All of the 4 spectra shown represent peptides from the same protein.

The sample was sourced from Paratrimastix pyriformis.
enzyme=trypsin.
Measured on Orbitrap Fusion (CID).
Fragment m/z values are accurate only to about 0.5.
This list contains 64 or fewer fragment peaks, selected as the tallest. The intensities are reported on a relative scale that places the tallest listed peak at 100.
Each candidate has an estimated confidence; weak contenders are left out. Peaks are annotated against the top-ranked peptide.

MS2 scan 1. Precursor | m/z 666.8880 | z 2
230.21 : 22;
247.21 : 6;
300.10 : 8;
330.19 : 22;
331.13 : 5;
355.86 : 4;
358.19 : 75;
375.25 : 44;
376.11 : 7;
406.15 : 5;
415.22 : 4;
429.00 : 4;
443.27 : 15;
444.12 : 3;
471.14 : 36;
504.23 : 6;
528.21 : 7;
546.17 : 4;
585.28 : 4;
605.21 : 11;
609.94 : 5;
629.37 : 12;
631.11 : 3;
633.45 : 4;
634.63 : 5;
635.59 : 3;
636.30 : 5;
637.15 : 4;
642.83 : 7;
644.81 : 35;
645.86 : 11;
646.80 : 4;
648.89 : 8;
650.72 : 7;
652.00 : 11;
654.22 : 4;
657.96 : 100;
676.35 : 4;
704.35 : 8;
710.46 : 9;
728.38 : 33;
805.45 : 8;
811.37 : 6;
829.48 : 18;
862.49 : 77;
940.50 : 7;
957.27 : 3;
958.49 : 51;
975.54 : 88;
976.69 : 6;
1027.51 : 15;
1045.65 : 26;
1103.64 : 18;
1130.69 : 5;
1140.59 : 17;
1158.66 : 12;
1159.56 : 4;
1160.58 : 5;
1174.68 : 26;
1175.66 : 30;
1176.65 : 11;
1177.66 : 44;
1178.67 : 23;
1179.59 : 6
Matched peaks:
- 375.25: y3
- 504.23: y4
- 605.21: y5
- 704.35: y6
- 805.45: y7
- 862.49: y8
- 975.54: y9
- 358.19: b1
- 471.14: b2
- 528.21: b3
- 629.37: b4
- 728.38: b5
- 829.48: b6
- 958.49: b7
- 1045.65: b8
- 1158.66: b9
- 710.46: b5-H2O
- 940.50: b7-H2O
- 1027.51: b8-H2O
- 1140.59: b9-H2O
- 330.19: a1
- 443.27: a2
- 1130.69: a9
- 657.96: precursor-H2O^2+
- 376.11: y3 M+1
- 976.69: y9 M+1
- 1159.56: b9 M+1
Putative IDs: {"(+229.16)-QIGTVTESIR": "very strong, 99%"}

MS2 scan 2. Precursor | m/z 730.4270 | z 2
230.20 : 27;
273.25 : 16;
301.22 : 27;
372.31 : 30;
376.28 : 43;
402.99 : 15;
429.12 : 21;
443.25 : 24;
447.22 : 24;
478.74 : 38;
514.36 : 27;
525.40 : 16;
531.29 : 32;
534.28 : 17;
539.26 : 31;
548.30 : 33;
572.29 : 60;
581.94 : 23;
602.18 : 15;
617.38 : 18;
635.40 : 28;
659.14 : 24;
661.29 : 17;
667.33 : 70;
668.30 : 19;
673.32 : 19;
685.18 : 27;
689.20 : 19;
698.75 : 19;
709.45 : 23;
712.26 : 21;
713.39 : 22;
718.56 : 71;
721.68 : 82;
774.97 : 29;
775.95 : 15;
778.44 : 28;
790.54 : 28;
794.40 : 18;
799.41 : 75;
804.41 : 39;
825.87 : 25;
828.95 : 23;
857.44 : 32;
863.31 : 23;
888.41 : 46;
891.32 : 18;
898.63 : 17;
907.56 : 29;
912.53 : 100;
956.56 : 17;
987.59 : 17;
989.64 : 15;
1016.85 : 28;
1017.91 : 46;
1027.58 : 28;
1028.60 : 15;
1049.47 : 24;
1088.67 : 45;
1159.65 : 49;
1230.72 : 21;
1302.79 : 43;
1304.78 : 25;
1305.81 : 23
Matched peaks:
- 548.30: y4
- 661.29: y5
- 888.41: y7
- 1088.67: y9
- 1159.65: y10
- 301.22: b1
- 372.31: b2
- 443.25: b3
- 572.29: b4
- 799.41: b6
- 912.53: b7
- 531.29: y4-NH3
- 273.25: a1
- 721.68: precursor-H2O^2+
Putative IDs: {"(+229.16)-AAAELNIPLYR": "very strong, 99%"}

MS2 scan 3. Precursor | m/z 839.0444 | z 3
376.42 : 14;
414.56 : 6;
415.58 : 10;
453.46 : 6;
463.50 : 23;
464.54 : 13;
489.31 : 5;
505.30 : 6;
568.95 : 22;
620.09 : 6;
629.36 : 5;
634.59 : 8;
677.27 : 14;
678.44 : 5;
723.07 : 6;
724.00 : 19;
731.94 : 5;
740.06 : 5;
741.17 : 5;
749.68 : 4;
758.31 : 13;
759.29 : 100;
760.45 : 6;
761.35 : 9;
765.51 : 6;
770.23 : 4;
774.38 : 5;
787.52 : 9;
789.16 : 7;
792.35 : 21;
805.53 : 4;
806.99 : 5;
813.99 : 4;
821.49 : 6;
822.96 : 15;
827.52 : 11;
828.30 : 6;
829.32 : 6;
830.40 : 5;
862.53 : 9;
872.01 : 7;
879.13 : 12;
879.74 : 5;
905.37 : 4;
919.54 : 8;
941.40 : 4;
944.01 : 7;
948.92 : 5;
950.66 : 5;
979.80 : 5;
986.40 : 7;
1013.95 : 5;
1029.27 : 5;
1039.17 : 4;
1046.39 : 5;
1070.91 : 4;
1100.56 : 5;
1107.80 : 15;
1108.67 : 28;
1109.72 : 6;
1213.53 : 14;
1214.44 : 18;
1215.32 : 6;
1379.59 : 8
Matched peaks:
- 376.42: y1
- 505.30: y2
- 677.27: y4
- 792.35: y5
- 905.37: y6
- 568.95: y8^2+
- 765.51: y11^2+
- 822.96: y12^2+
- 879.13: y13^2+
- 944.01: y14^2+
- 1100.56: y17^2+
- 1214.44: y19^2+
- 629.36: b6
- 758.31: b7
- 986.40: b9
- 1379.59: b12
- 862.53: b15^2+
- 774.38: y5-H2O
- 761.35: b13-H2O^2+
- 678.44: y4 M+1
Putative IDs: {"SVENQAELDDFMC(+57.02)ALDGDEK(+229.16)": "very strong, 99%"}

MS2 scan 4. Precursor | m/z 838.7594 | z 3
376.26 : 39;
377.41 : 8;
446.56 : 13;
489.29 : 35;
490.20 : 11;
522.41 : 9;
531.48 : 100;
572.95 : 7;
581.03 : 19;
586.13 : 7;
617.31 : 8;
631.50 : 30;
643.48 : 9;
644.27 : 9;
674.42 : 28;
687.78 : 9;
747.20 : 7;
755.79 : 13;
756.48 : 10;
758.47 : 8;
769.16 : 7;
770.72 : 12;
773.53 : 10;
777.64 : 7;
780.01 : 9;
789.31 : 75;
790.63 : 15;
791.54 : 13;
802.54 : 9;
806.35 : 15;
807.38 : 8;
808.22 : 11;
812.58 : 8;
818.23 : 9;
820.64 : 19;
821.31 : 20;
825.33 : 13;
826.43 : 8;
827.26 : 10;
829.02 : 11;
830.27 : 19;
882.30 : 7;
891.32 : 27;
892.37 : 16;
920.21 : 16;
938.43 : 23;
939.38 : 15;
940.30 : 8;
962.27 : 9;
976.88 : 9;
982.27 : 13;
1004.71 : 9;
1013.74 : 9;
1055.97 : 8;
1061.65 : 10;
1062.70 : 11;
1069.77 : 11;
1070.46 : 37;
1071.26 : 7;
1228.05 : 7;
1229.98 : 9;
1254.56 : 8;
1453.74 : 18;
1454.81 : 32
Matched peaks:
- 376.26: y1
- 489.29: y2
- 617.31: y3
- 674.42: y4
- 1061.65: y8
- 531.48: y8^2+
- 581.03: y9^2+
- 631.50: y10^2+
- 687.78: y11^2+
- 789.31: y13^2+
- 825.33: b8
- 938.43: b9
- 1453.74: b14
- 755.79: b15^2+
- 812.58: b16^2+
- 1013.74: b20^2+
- 780.01: y13-H2O^2+
- 1004.71: y7 or b20-H2O^2+
- 1070.46: y18^2+ or b21^2+
- 377.41: y1 M+1
- 490.20: y2 M+1
- 826.43: b8 M+1
- 939.38: b9 M+1
Putative IDs: {"SGETSDTFISDLTVGLGC(+57.02)GQLK(+229.16)": "very strong, 99%"}

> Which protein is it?
phosphopyruvate hydratase (PAPYR_1396, A0SNX4).

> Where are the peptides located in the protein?
SVENQAELDDFMCALDGDEK (82-101), AAAELNIPLYR (121-131), QIGTVTESIR (350-359), SGETSDTFISDLTVGLGCGQLK (377-398).

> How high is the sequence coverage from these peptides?
Residue count: 63 covered of 440 total (14%).